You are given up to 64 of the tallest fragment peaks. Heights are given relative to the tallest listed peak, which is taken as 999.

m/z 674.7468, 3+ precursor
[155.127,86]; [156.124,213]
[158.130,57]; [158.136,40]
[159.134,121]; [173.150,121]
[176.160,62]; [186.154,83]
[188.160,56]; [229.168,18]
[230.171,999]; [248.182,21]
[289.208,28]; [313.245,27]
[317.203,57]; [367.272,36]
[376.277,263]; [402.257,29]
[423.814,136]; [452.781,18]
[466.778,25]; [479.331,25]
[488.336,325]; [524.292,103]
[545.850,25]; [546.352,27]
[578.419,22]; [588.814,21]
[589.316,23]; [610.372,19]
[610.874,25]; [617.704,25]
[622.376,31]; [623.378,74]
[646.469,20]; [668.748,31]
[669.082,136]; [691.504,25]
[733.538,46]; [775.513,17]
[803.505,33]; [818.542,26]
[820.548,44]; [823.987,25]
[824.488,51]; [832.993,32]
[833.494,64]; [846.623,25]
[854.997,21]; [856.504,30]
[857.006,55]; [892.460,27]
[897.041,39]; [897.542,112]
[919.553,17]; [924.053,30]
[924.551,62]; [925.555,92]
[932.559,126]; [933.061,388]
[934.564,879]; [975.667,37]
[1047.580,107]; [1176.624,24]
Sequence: (+229.16)-SK(+229.16)EEDELK(+229.16)K(+229.16)
Reliability: firm, 99%
Modifications: a TMT 6/10/11-plex tag on the N-terminus, a TMT 6/10/11-plex tag on K2, a TMT 6/10/11-plex tag on K8 and a TMT 6/10/11-plex tag on K9 | Chemical formula: C78[13C]16H160N16[15N]4O27 | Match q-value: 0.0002 | Precursor neutral mass: 2021.219 Da | Order not shown by the fragments: K2-E3
Interpreted peaks: 230.17 cleaved tag | 289.21 a1 | 317.20 b1 | 367.27 y2++ | 376.28 y1 | 402.26 b3++ | 423.81 y3++ | 466.78 b4++ | 479.33 y4-H2O++ | 488.34 y4++ | 524.29 b5++ | 545.85 y5++ | 546.35 y5++ isotope | 588.81 b6++ | 589.32 b6++ isotope | 610.37 y6++ | 610.87 y6++ isotope | 646.47 a2 | 668.75 precursor-H2O+++ | 733.54 y2 | 775.51 a3 | 803.51 b3 | 823.99 b8++ | 846.62 y3 | 932.56 b4 | 975.67 y4 | 1047.58 b5 | 1176.62 b6

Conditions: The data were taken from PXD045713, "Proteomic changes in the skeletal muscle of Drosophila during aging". The material is from Drosophila melanogaster. Sample conditions: run type: fraction series; strain: w1118; material: thorax (skeletal muscle), male; mixed conditions: age 1 week and 8 weeks; fraction: 10. Digestion enzyme: trypsin. Acquisition: HCD on Orbitrap Fusion.